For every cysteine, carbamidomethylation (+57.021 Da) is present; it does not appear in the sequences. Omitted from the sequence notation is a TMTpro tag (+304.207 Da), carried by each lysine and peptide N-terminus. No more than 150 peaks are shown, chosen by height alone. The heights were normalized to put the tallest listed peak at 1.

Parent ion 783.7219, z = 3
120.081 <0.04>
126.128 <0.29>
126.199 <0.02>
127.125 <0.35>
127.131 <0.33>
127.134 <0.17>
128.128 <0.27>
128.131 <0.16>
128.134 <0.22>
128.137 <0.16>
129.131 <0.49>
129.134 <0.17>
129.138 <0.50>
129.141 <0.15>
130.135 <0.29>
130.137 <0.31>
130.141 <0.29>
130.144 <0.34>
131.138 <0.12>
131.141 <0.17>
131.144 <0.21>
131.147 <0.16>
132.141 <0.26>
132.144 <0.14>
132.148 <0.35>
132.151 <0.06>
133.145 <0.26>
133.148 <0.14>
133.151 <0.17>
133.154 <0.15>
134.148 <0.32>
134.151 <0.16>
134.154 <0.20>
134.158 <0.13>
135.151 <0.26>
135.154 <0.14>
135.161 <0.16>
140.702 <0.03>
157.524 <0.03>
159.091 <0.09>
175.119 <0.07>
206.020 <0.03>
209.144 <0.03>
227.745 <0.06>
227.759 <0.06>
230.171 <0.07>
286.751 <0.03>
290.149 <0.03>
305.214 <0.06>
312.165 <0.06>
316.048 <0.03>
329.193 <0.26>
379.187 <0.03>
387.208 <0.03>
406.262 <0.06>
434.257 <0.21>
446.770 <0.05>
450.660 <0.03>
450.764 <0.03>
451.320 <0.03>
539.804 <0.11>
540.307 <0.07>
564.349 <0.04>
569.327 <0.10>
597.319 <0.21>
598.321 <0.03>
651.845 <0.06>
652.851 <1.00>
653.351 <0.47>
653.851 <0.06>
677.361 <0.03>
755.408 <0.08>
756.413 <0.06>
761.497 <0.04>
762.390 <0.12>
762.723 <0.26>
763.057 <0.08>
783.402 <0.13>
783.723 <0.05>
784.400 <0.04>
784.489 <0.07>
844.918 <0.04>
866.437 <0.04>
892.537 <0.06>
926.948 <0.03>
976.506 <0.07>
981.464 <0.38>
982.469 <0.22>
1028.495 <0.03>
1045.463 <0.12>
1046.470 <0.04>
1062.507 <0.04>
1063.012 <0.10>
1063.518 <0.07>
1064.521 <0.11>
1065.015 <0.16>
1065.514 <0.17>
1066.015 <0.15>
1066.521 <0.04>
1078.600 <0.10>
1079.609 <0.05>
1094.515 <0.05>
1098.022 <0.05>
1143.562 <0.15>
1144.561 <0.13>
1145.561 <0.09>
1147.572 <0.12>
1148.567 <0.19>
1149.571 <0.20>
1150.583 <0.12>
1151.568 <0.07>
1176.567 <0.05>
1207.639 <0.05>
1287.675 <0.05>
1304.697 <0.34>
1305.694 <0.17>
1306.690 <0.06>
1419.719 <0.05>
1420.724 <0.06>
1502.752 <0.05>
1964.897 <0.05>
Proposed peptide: EYWM(+15.99)DPEGEMKPGR
Certainty: very high
Mods: oxidation on M4
Cleavages seen: 10 of 13
From protein: Activated RNA polymerase II transcriptional coactivator p15 (SUB1, P53999)
Taxon: Homo sapiens
Measured neutral mass: 2348.144 Da
Residues the ladder does not order: W3-M4, G8-E9, P12-G13
Peak labels: {"126.128": "reporter ion", "127.125": "reporter ion", "127.131": "reporter ion", "127.134": "reporter ion", "128.128": "reporter ion", "128.131": "reporter ion", "128.134": "reporter ion", "128.137": "reporter ion", "129.131": "reporter ion", "129.134": "reporter ion", "129.138": "reporter ion", "129.141": "reporter ion", "130.135": "reporter ion", "130.137": "reporter ion", "130.141": "reporter ion", "130.144": "reporter ion", "131.138": "reporter ion", "131.141": "reporter ion", "131.144": "reporter ion", "131.147": "reporter ion", "132.141": "reporter ion", "132.144": "reporter ion", "132.148": "reporter ion", "132.151": "reporter ion", "133.145": "reporter ion", "133.148": "reporter ion", "133.151": "reporter ion", "133.154": "reporter ion", "134.148": "reporter ion", "134.151": "reporter ion", "134.154": "reporter ion", "134.158": "reporter ion", "135.151": "reporter ion", "135.154": "reporter ion", "135.161": "reporter ion", "159.091": "W immonium", "175.119": "y_1", "305.214": "whole tag", "312.165": "y_3-NH3", "329.193": "y_3", "406.262": "a_1", "434.257": "b_1", "446.770": "y_5^2+", "539.804": "y_7^2+", "540.307": "y_7^2+ isotope", "564.349": "internal MK", "569.327": "a_2", "597.319": "b_2", "598.321": "b_2 isotope", "652.851": "y_9^2+", "653.351": "y_9^2+ isotope", "653.851": "y_9^2+ 2nd isotope", "755.408": "a_3", "756.413": "a_3 isotope", "761.497": "y_4", "762.390": "precursor-CH4SO^3+", "762.723": "precursor-CH4SO^3+ isotope", "763.057": "precursor-CH4SO^3+ 2nd isotope", "783.723": "precursor^3+", "866.437": "b_4-CH4SO", "892.537": "y_5", "976.506": "internal PEGEMK", "981.464": "b_5-CH4SO", "982.469": "b_5-CH4SO isotope", "1045.463": "b_5", "1046.470": "b_5 isotope", "1078.600": "y_7", "1079.609": "y_7 isotope", "1207.639": "y_8", "1287.675": "y_9-NH3", "1304.697": "y_9", "1305.694": "y_9 isotope", "1306.690": "y_9 2nd isotope", "1419.719": "y_10", "1420.724": "y_10 isotope", "1502.752": "y_11-CH4SO"}

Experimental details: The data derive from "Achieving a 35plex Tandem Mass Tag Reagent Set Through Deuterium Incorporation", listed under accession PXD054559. Sample: Homo sapiens. Experimental condition: material: cells. Enzymatic digestion was performed using trypsin. Fragmentation was done with HCD.